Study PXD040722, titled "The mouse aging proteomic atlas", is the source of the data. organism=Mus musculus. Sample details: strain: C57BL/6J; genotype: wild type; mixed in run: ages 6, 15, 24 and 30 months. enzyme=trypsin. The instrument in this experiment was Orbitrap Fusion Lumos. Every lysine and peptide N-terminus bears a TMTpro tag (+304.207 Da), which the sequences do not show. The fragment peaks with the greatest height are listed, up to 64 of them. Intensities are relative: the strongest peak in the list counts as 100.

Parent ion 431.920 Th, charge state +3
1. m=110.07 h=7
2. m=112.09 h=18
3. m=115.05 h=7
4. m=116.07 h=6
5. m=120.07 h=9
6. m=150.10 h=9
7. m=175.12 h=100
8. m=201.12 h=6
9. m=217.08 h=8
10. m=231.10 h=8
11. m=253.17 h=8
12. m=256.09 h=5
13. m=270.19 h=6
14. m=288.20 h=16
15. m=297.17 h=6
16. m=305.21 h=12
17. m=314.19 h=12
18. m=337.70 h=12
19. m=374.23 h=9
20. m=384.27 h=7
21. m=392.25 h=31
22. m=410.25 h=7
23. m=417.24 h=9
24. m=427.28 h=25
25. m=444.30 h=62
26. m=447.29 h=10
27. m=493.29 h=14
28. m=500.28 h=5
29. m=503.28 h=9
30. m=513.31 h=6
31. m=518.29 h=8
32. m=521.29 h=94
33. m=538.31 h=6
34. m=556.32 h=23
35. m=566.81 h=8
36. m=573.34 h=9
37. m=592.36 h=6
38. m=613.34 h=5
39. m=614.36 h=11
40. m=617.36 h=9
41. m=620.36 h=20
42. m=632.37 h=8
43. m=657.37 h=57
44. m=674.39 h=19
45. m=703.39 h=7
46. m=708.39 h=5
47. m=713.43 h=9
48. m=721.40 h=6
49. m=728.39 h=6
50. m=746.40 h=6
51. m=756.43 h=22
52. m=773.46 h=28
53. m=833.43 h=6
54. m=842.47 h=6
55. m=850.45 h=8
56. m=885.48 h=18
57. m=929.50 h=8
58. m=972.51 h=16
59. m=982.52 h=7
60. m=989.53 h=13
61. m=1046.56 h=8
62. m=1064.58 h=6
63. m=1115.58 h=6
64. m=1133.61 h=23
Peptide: SEVTELRR, 0.99
Mods: only the fixed ones
Elemental formula: C48[13C]7H97N15[15N]2O18
Theoretical neutral mass: 1292.7373 Da
Bond coverage: 6 of 7
Measured neutral mass: 1292.738 Da
Fragment assignments: [(112.09, "imm. R-NH3"), (175.12, "y1+"), (201.12, "int VT"), (231.10, "int TE"), (270.19, "int LR"), (305.21, "intact tag"), (314.19, "y2-NH3+"), (337.70, "y5++"), (392.25, "b1+"), (427.28, "y3-NH3+"), (444.30, "y3+"), (493.29, "a2+"), (500.28, "int TELR"), (503.28, "b2-H2O+"), (521.29, "b2+"), (556.32, "y4-NH3+"), (573.34, "y4+"), (592.36, "a3+"), (620.36, "b3+"), (657.37, "y5-NH3+"), (674.39, "y5+"), (703.39, "b4-H2O+"), (721.40, "b4+"), (756.43, "y6-NH3+"), (773.46, "y6+"), (850.45, "b5+"), (885.48, "y7-NH3+")]